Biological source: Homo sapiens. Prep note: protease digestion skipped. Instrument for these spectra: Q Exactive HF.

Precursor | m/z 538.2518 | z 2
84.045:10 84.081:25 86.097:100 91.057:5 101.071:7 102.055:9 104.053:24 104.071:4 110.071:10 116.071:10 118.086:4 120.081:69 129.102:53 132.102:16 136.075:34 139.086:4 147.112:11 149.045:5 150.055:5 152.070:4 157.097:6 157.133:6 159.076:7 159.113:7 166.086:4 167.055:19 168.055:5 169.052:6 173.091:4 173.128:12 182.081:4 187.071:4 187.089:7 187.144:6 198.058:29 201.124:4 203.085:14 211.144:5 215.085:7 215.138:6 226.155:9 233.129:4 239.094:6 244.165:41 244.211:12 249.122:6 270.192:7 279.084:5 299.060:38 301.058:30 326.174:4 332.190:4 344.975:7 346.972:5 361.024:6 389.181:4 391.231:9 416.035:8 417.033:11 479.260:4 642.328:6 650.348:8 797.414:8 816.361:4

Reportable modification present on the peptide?
The answer is yes: oxidation on M1.

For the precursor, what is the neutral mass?
First m/z − 1.00728, then × 2: 1074.489 Da.

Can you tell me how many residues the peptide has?
Peptide length = 9 residues.

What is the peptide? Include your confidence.
  M(ox)MFSATFPK (prob. 0.85)
  MM(ox)FSATFPK (prob. 0.15)

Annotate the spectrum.
y1 = 147.112, y2 = 244.165, y3 = 391.231, y6 = 650.348, y7 = 797.414, b2 = 279.084, y1-H2O = 129.102, y2-H2O = 226.155, b2-CH4SO = 215.085, imm. K-NH3 = 84.081, imm. M = 104.053, imm. F = 120.081

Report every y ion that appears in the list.
y1, y2, y3, y6 and y7.

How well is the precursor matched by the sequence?
The computed m/z is 538.2512; the error is therefore +1.1 ppm.

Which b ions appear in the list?
b2.

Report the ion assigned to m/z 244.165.
For m/z 244.165, the assignment is y2: the last 2 residues (PK), charge 1+.